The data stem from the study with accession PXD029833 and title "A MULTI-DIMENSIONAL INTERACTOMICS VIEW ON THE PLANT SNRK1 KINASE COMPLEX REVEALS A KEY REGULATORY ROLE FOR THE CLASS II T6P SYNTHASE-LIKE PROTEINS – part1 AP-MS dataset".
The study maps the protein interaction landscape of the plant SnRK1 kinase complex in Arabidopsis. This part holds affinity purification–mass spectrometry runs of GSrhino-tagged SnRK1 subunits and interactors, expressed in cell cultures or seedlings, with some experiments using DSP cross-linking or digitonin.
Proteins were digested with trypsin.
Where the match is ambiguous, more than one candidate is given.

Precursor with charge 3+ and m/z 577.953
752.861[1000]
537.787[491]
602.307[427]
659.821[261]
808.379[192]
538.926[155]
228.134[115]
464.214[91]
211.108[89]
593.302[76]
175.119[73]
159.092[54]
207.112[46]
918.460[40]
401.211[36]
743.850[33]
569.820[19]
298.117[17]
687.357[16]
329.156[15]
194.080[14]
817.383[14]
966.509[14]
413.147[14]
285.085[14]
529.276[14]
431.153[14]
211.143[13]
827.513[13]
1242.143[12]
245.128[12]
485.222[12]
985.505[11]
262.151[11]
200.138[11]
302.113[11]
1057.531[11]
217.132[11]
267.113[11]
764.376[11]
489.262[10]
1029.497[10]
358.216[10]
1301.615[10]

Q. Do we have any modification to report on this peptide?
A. No modifications to list.

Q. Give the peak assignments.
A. 175.12: y1, 401.21: y3, 489.26: y8++, 537.79: y9++, 602.31: y10++, 659.82: y11++, 752.86: y12++, 228.13: b2, 687.36: y5-NH3, 1057.53: y9-NH3, 529.28: y9-NH3++, 593.30: y10-H2O++, 1301.62: y11-NH3, 743.85: y12-H2O++, 808.38: y13-NH3++, 211.11: b2-NH3, 200.14: a2, 302.11: internal WD, 413.15: internal WDE-H2O, 431.15: internal WDE, 159.09: immonium W

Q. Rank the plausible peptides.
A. VQWDEPSSVFRPER
Est. probability: 99%

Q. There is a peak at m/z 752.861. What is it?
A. m/z 752.861 corresponds to y12++, i.e. the last 12 residues (WDEPSSVFRPER), charge 2+.

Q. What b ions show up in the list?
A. b2.

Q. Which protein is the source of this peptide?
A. Auxin response factor 1 (ARF1, Q8L7G0), residues 333 to 346 (other genes whose proteins hold it: 2).